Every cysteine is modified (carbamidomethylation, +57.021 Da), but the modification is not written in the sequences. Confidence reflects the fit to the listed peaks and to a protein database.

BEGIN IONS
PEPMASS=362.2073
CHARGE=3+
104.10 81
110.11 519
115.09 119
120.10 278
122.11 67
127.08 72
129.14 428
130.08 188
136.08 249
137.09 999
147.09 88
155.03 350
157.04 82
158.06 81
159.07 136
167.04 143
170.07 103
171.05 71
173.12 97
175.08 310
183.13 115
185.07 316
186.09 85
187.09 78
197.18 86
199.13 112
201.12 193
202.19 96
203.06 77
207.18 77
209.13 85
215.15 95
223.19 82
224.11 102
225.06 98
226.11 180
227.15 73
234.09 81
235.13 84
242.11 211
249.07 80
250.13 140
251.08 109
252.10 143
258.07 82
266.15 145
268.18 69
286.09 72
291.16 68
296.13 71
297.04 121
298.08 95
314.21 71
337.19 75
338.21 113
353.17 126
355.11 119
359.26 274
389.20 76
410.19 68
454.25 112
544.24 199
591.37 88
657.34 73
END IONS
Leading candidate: K(+8.01)MPEHVLGR(+10.01) (99%)
Precursor mass error: +2.1 ppm; Bond coverage: 7 of 8; Source protein: Dual specificity mitogen-activated protein kinase kinase 5 (MAP2K5, Q13163); Organism: Homo sapiens; Observed mass: 1083.600 Da
Peak identities: 185.07 (y(1)), 242.11 (y(2)), 355.11 (y(3)), 454.25 (y(4)), 591.37 (y(5)), 296.13 (y(5)^2+), 268.18 (b(2)), 183.13 (b(3)^2+), 167.04 (y(1)-H2O), 224.11 (y(2)-H2O), 250.13 (b(2)-H2O), 104.10 (M immonium), 110.11 (H immonium)

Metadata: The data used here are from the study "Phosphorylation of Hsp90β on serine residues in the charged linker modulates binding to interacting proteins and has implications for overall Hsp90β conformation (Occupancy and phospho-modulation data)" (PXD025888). The sample is from Homo sapiens. The instrument used was Orbitrap Fusion. MS2 resolution: low (0.5 m/z tolerance).